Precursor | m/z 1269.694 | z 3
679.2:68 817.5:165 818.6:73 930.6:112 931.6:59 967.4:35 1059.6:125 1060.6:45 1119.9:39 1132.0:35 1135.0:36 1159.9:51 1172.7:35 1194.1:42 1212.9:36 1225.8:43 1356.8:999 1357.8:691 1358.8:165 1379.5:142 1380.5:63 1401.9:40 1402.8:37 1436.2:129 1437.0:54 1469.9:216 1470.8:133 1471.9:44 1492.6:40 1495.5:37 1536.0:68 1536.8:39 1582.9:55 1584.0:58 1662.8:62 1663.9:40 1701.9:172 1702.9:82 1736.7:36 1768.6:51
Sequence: none found

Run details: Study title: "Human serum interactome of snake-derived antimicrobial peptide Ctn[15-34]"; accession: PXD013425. The biological source of the sample is Homo sapiens. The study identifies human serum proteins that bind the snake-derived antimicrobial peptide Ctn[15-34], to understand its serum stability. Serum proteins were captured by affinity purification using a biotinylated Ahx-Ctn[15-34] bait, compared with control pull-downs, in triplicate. Proteins were digested with trypsin. The measurements used LTQ Orbitrap Velos as the mass spectrometer and CID for fragmentation. The fragment scans are low resolution (about ±0.5 m/z).